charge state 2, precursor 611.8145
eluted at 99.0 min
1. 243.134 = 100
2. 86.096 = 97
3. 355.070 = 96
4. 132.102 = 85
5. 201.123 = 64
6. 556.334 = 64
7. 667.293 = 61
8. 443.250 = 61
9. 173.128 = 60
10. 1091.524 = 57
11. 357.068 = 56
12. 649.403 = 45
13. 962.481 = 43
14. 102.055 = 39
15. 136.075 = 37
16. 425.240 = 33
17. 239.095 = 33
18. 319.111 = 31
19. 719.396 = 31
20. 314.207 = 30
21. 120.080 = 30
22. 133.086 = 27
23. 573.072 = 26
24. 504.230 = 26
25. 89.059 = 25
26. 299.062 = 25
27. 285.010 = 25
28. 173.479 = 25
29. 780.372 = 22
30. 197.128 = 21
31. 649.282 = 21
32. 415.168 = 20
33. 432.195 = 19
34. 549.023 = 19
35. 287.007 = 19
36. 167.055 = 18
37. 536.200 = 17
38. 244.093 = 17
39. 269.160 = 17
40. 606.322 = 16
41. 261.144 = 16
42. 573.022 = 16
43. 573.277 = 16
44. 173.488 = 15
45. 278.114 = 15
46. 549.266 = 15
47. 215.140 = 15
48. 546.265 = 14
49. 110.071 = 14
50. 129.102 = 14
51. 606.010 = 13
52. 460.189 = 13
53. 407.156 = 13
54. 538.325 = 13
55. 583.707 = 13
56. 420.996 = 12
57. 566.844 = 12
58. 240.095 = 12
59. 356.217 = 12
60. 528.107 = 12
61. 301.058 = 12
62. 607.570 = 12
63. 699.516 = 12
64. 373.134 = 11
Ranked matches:
1. SLLEIYNEEL [almost certain]
PTMs: none; Molecular formula: C55H87N11O20; Precursor error: +1.3 ppm; Matched intensity: 56%; Bonds covered: 7 of 9; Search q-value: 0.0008; Organism: Homo sapiens
Identified fragments: immonium L/I at 86.096; immonium E at 102.055; y1+ at 132.102; immonium Y at 136.075; a2+ at 173.128; b2+ at 201.123; y2-H2O+ at 243.134; internal-NE at 244.093; y2+ at 261.144; internal-YN at 278.114; b3+ at 314.207; internal-LLE at 356.217; internal-NEE at 373.134; internal-YNE at 407.156; b4-H2O+ at 425.240; b4+ at 443.250; y4+ at 504.230; internal-YNEE at 536.200; b5-H2O+ at 538.325; b5+ at 556.334; y5-H2O+ at 649.282; y5+ at 667.293; b6+ at 719.396; y6+ at 780.372; b8+ at 962.481; b9+ at 1091.524

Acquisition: Sample source (organism): Homo sapiens. The sample: run type: fraction series; strain: SK-N-MC expressing HLA-A*02:01; material: cells; health: Ewing sarcoma; treatment: interferon gamma; dose: 100 IU/mL; time: 24 h; extract: HLA class I peptides (bb7.2 immunoprecipitation); fraction: 1. The samples were not digested with a protease. Which instrument and fragmentation? Orbitrap Fusion and HCD.